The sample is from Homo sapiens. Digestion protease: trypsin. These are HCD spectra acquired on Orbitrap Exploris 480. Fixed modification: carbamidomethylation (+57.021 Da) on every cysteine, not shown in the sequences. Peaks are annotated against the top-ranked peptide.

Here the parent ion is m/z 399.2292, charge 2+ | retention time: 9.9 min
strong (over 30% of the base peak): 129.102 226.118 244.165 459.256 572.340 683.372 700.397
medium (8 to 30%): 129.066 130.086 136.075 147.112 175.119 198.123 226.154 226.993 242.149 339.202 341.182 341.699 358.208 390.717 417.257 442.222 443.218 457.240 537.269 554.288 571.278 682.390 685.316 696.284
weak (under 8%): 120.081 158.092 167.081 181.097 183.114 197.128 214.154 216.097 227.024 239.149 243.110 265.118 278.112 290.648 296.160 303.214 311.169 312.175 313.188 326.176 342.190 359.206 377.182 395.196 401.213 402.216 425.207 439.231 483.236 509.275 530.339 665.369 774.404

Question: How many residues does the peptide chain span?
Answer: Number of residues: 7.

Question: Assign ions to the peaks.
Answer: 147.112: y1 +K, 244.165: y2 +P, 358.208: y3 +N, 459.256: y4 +T, 572.340: y5 +I, 700.397: y6 +Q, 226.118: b2 +PQ, 339.202: b3 +I, 554.288: b5 +TN, 129.102: y1-H2O, 130.086: y1-NH3, 226.154: y2-H2O, 341.182: y3-NH3, 682.390: y6-H2O, 683.372: y6-NH3, 341.699: y6-H2O^2+, 342.190: y6-NH3^2+, 537.269: b5-NH3, 198.123: a2, 390.717: prec-NH3^2+, 214.154: internal-QI-CO, 216.097: internal-TN, 242.149: internal-QI, 457.240: internal-QITN

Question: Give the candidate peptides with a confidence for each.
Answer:
1. PQITNPK - 0.99

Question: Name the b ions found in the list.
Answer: b2, b3 and b5.

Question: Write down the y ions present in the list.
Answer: y1, y2, y3, y4, y5 and y6.

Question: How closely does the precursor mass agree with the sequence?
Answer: The mass error is -0.6 ppm, as the calculated m/z is 399.2294.